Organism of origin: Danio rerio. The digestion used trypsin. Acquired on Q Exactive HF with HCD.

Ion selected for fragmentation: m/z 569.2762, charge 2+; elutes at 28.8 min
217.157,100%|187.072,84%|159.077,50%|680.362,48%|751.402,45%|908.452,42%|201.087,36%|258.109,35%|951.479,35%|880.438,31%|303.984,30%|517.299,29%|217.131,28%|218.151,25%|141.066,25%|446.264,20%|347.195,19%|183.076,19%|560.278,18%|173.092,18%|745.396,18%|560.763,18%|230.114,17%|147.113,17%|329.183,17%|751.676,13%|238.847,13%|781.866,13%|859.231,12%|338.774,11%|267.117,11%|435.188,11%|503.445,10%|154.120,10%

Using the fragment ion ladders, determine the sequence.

Charge 2+ and m/z 569.2762 put the neutral mass of the precursor at 1136.538 Da.

y series, C-terminal end first, starting from the mass of water plus a proton (19.018):
y1 147.113: +128.095 = K
y2 218.151: +71.038 = A
y3 347.195: +129.044 = E
y4 446.264: +99.069 = V
y5 517.299: +71.035 = A
y6 680.362: +163.063 = Y
y7 751.402: +71.040 = A
y8 880.438: +129.036 = E
y9 951.479: +71.041 = A
Mass difference, last y ion to MH+: 186.07 = a gap (could be W, or A + D, or E + G, in either order)

b ladder, starting at 1.007 for a proton, read from the N-terminus:
b? 187.072: +186.065 = a gap (could be W, or A + D, or E + G, in either order)
b? 258.109: +71.037 = A

That gives <186.065>AEAYAVEAK; these steps do not settle the rest.

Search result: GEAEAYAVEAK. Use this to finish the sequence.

186.065 Da is GE, whose residues add up to 186.064.
Calculated mass 1136.535 Da; observed 1136.538 Da.

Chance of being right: 99%
Fragment ions:
147.113: y1
218.151: y2
347.195: y3
446.264: y4
517.299: y5
680.362: y6
751.402: y7
880.438: y8
951.479: y9
187.072: b2
258.109: b3
329.183: y3-H2O
159.077: a2
230.114: a3
560.763: precursor-NH3++
173.092: int(EA-CO)
183.076: int(EA-H2O)
201.087: int(EA)
435.188: int(AEAY)